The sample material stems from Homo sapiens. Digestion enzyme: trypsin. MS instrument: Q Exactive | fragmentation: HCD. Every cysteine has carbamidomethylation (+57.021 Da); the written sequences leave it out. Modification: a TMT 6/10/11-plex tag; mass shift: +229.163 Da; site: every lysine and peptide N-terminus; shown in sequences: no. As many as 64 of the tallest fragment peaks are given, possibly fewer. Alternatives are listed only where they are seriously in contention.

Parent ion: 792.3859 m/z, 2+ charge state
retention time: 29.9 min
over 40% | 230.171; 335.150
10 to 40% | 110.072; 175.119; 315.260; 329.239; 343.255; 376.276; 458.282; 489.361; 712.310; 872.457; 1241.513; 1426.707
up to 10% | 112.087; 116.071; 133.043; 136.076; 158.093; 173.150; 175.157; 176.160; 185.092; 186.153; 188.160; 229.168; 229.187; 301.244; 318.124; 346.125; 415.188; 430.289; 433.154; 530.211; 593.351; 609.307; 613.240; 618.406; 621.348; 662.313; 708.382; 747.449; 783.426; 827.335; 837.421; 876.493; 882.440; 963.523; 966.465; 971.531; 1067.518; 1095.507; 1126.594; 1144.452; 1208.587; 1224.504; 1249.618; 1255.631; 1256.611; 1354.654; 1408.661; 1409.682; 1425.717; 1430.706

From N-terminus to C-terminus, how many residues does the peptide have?
It has 11 residues.

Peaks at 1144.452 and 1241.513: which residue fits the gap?
Taking the difference yields 97.061, in agreement with proline (P), residue mass 97.053.

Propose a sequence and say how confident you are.
LPSTEDVYDCR
Match probability: 99%
Alternative assignments: nothing close

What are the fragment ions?
* 230.171 = cleaved tag
* 335.150 = y2
* 343.255 = b1
* 315.260 = a1
* 1241.513 = y10
* 712.310 = y5
* 872.457 = b6
* 175.119 = y1
* 530.211 = PSTED internal
* 318.124 = y2-NH3
* 136.076 = imm(Y)
* 1249.618 = b9
* 158.093 = y1-NH3
* 433.154 = y3-NH3
* 827.335 = y6
* 971.531 = b7
* 112.087 = imm(R-NH3)
* 1144.452 = y9
* 133.043 = imm(C(cam))
* 613.240 = y4
* 185.092 = PS internal
* 346.125 = TED internal

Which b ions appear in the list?
b1, b6, b7 and b9.

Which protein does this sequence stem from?
HLA class II histocompatibility antigen, DR alpha chain (HLA-DRA, P01903), residues 179 to 189.

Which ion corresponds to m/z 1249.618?
What appears at m/z 1249.618 is b9, namely the first 9 residues (LPSTEDVYD), charge 1+.